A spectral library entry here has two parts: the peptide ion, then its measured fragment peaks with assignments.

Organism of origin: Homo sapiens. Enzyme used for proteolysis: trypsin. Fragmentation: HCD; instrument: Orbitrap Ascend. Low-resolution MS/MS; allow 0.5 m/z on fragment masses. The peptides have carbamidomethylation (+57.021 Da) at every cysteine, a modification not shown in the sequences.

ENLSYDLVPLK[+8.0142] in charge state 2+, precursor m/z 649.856
136.09[93] [Imm-Y]
137.06[115] [y1-H2O+]
143.12[124]
155.12[180] [y1+]
159.07[161]
183.06[112]
185.09[100]
187.10[112]
199.14[75]
201.10[132]
211.07[89]
226.16[262] [b2-H2O+]
229.09[105]
244.07[268] [b2+]
245.13[65]
268.14[114] [y2+]
290.12[229]
291.15[81]
294.06[124]
311.14[91]
318.12[175]
328.19[78]
339.17[111] [b3-H2O+]
357.10[63] [b3+]
365.23[999] [y3+]
366.13[203] [y3+ isotope]
381.10[65]
391.11[65]
392.15[75]
408.14[101]
409.15[85]
426.13[108] [b4-H2O+]
464.33[115] [y4+]
479.24[126]
519.20[99]
560.25[74]
561.79[60]
577.51[74] [y5+]
578.25[75]
613.47[87]
614.33[65]
621.35[86]
641.19[64]
692.49[170] [y6+]
705.40[177]
706.38[178]
713.46[60]
817.40[99] [b7-H2O+]
833.38[71]
834.48[155]
841.46[98]
842.46[131]
855.58[303] [y7+]
864.41[66]
942.65[439] [y8+]
970.64[87]
971.60[140]
980.53[206]
981.50[424]
1055.70[110] [y9+]
1070.66[94]
1095.58[70]
1128.51[69]
1167.56[71]
Confidence: 99%

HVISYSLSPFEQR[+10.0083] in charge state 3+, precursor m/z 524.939
136.03[75] [Imm-Y]
137.12[73]
143.14[135]
167.10[71] [y1-H2O+]
177.09[92]
185.08[137] [y1+]
209.09[142] [a2+]
217.10[100]
219.07[149] [b4++ or b2-H2O+]
220.14[73]
233.04[67]
237.11[153] [b2+]
282.09[82]
295.12[83] [y4++ or y2-H2O+]
313.22[170] [y2+]
332.13[79] [b3-H2O+]
335.17[103]
343.65[380]
350.18[116] [b3+]
409.21[65]
419.26[76] [b4-H2O+]
433.05[74]
442.30[133] [y3+]
457.29[72]
465.25[97]
468.22[65]
472.34[81]
487.32[63] [y8++]
489.66[105]
500.83[77]
502.33[202]
503.30[202]
514.30[67]
541.49[133]
543.49[118]
564.68[75]
582.37[105] [b5-H2O+]
589.30[291] [y4+]
600.35[268] [b5+]
616.40[113]
617.31[151]
618.31[139]
656.77[107]
668.46[100]
669.40[309]
670.48[64]
685.43[120]
686.36[999] [y5+]
687.32[400]
688.36[148]
689.50[160]
725.43[141]
730.46[123]
731.43[174]
772.53[74]
773.47[342] [y6+]
779.46[166]
782.43[94] [b7-H2O+]
800.51[102] [b7+]
801.62[148]
802.53[305]
844.61[85]
878.55[72]
949.70[115]
Confidence: 99%

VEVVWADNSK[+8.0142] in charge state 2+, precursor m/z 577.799
129.05[291]
135.99[210]
137.07[265] [y1-H2O+]
175.10[313]
183.09[177]
185.13[273]
196.17[178]
197.10[253]
201.01[381] [a2+]
214.07[479]
229.08[925] [b2+]
234.15[211]
236.97[233]
241.99[216] [y2+]
257.14[178]
269.05[174]
328.08[500] [b3+]
351.10[288]
353.10[294]
356.02[225] [y3+ or y6-H2O++]
370.22[211]
408.27[203]
416.15[294]
450.37[230]
459.32[225]
461.32[205]
468.32[201]
471.45[618] [y4+]
497.39[217]
498.44[196]
499.69[328]
502.78[686]
525.29[471]
527.43[210]
528.39[344] [y9++]
532.22[182]
542.23[305] [y5+]
544.41[388]
551.60[176]
556.32[202]
561.25[181]
568.79[462] [parent-H2O++]
642.37[247]
656.43[243]
657.44[436]
675.28[188]
708.39[226]
721.26[296]
722.24[175]
728.40[999] [y6+]
752.62[172]
785.65[276]
786.68[305]
787.51[439]
806.68[200]
827.48[731] [y7+]
842.55[425]
847.53[171]
893.45[188]
913.59[395] [b8+]
917.81[177]
918.55[386]
926.53[461] [y8+]
942.66[345]
Confidence: 99%

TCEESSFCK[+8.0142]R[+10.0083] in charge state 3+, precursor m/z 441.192
129.09[378]
130.06[370]
133.06[211]
137.05[187]
141.10[129]
145.07[132]
147.06[695]
155.09[124]
167.11[119] [y1-H2O+]
171.06[119]
185.11[437] [y1+]
199.13[449]
200.05[142]
207.12[115]
213.04[134]
227.02[198]
231.07[158]
234.05[115] [a2+]
241.04[186]
262.05[391] [b2+]
267.16[819]
290.07[268]
294.17[527]
295.16[162]
314.36[204]
321.24[224] [y2+]
328.18[133]
358.23[276] [y5++]
375.24[119]
379.27[158]
384.01[185]
384.83[159]
395.32[134]
397.30[148]
401.67[685] [y6++]
413.16[113]
414.93[212]
418.98[253]
423.42[158]
434.51[202]
457.10[460]
463.27[136] [y3-H2O+]
466.22[225] [y7++]
480.27[199]
481.30[764] [y3+]
485.15[123]
512.64[236]
521.67[776]
530.76[279] [y8++]
547.30[117]
590.79[186]
601.96[308]
610.70[418] [y9++]
628.43[670] [y4+]
653.43[123]
654.39[259]
655.42[118]
715.41[480] [y5+]
767.53[148]
768.54[139]
784.44[171] [y6-H2O+]
802.49[999] [y6+]
913.45[138]
931.49[450] [y7+]
Confidence: 99%